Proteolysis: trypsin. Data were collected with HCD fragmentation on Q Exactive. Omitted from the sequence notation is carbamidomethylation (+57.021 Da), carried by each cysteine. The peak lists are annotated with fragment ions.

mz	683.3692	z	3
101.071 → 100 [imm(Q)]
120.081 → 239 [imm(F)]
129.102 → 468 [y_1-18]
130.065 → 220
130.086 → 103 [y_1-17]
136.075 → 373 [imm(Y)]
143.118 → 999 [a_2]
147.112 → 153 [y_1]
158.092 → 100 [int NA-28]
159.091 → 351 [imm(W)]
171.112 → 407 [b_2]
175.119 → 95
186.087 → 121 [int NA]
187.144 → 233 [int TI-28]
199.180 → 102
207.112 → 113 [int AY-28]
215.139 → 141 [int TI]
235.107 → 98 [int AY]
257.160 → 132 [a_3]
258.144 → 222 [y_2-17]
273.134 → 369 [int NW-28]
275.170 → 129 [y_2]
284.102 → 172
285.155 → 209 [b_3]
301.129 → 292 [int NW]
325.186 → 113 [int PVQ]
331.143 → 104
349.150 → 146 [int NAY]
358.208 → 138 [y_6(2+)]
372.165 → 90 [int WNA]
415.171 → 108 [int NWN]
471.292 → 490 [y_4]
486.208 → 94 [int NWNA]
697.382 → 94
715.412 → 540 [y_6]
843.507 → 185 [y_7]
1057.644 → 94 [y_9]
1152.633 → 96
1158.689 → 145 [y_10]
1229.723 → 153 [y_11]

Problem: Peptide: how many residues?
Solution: It contains 18 residues.

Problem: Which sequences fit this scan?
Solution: AVNWNAYATTIKPFPVQK (prob. 99%)